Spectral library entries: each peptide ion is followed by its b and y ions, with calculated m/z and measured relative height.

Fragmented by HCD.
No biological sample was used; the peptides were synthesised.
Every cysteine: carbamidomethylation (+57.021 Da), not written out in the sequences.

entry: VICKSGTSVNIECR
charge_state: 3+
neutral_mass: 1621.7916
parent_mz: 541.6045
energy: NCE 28
peak_list:
  175.1190: 37  # y1
  213.1598: 288  # b2
  232.5997: 4  # y3++
  335.1496: 204  # y2
  346.1632: 42  # y5++
  373.1904: 60  # b3
  373.6969: 9  # b7++
  395.6974: 27  # y6++
  417.2129: 59  # b8++
  439.2134: 8  # y7++
  464.1922: 604  # y3
  466.7471: 21  # b9++
  489.7373: 4  # y8++
  523.7686: 69  # b10++
  561.7640: 3  # y10++
  577.2762: 401  # y4
  580.3106: 19  # b11++
  625.8115: 107  # y11++
  645.3389: 13  # b6
  691.3192: 999  # y5
  705.8268: 970  # y12++
  746.3865: 43  # b7
  762.3689: 195  # y13++
  790.3876: 75  # y6
  833.4186: 201  # b8
  877.4196: 50  # y7
  932.4870: 57  # b9
  978.4673: 14  # y8
  1035.4888: 36  # y9
  1046.5299: 71  # b10
  1122.5208: 101  # y10
  1250.6157: 7  # y11

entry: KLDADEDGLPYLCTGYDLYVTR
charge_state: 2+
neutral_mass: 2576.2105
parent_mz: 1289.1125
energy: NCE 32
peak_list:
  175.1190: 169  # y1
  276.1666: 162  # y2
  357.2133: 214  # b3
  375.2350: 136  # y3
  428.2504: 82  # b4
  538.2984: 121  # y4
  543.2773: 304  # b5
  651.3824: 593  # y5
  672.3199: 178  # b6
  766.4094: 89  # y6
  787.3469: 454  # b7
  844.3683: 165  # b8
  929.4727: 502  # y7
  957.4524: 817  # b9
  986.4942: 187  # y8
  1054.5051: 46  # b10
  1087.5419: 203  # y9
  1217.5685: 77  # b11
  1247.5725: 311  # y10
  1330.6525: 76  # b12
  1360.6566: 145  # y11
  1523.7198: 62  # y12
  1591.7308: 39  # b14
  1620.7727: 999  # y13
  1790.8782: 120  # y15

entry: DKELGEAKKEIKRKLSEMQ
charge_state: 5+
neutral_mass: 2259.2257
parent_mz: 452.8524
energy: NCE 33
peak_list:
  147.0764: 999  # y1
  187.0895: 26  # b3++
  244.1292: 485  # b2
  278.1169: 30  # y2
  336.6636: 24  # b6++
  373.1718: 699  # b3
  486.2558: 161  # b4
  506.6326: 67  # y12+++
  509.2947: 74  # b13+++
  530.3116: 104  # y13+++
  543.2773: 80  # b5
  551.9930: 53  # b14+++
  564.7984: 65  # b10++
  589.6877: 42  # b15+++
  592.3330: 43  # y15+++
  661.7126: 287  # b17+++
  672.3199: 140  # b6

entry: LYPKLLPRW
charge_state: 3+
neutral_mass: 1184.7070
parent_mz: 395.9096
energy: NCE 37
peak_list:
  205.0972: 15  # y1
  229.6292: 18  # y3++
  277.1547: 33  # b2
  361.1983: 51  # y2
  406.7607: 66  # y6++
  455.2871: 59  # y7++
  458.2510: 601  # y3
  502.3024: 25  # b4
  536.8187: 6  # y8++
  571.3351: 430  # y4
  615.3865: 22  # b5
  684.4191: 999  # y5
  812.5141: 394  # y6
  909.5669: 41  # y7